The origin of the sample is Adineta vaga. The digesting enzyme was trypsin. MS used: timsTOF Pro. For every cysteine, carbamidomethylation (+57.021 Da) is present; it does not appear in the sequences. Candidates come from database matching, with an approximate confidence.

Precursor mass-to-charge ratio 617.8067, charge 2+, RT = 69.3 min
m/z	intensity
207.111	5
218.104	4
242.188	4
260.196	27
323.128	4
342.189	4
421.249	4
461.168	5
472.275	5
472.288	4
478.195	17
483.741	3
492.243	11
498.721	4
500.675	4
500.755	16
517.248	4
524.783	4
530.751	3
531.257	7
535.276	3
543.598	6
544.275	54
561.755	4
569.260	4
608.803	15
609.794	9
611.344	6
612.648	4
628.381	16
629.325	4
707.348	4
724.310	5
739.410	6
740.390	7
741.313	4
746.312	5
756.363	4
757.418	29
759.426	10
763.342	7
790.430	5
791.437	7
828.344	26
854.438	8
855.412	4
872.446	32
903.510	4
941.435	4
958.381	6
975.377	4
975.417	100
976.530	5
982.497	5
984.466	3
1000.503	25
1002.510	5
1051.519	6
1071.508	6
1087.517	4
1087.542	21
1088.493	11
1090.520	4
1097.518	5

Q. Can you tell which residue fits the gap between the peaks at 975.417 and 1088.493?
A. Measured gap 113.076 versus residue mass 113.084: a match to leucine or isoleucine (L/I).

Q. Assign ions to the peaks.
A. 207.111 -> a2 | 242.188 -> y2-H2O | 260.196 -> y2 | 461.168 -> b4-NH3 | 472.275 -> y4 | 478.195 -> b4 | 492.243 -> y8-NH3(2+) | 500.755 -> y8(2+) | 544.275 -> y9(2+) | 608.803 -> prec-H2O(2+) | 611.344 -> y5-NH3 | 628.381 -> y5 | 739.410 -> y6-H2O | 740.390 -> y6-NH3 | 746.312 -> b6-NH3 | 757.418 -> y6 | 763.342 -> b6 | 854.438 -> y7-H2O | 855.412 -> y7-NH3 | 872.446 -> y7 | 958.381 -> b8-NH3 | 975.417 -> b8 | 982.497 -> y8-H2O | 1000.503 -> y8 | 1087.542 -> y9 | 1088.493 -> b9

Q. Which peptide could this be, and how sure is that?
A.
  FSQDERPDIK, 0.99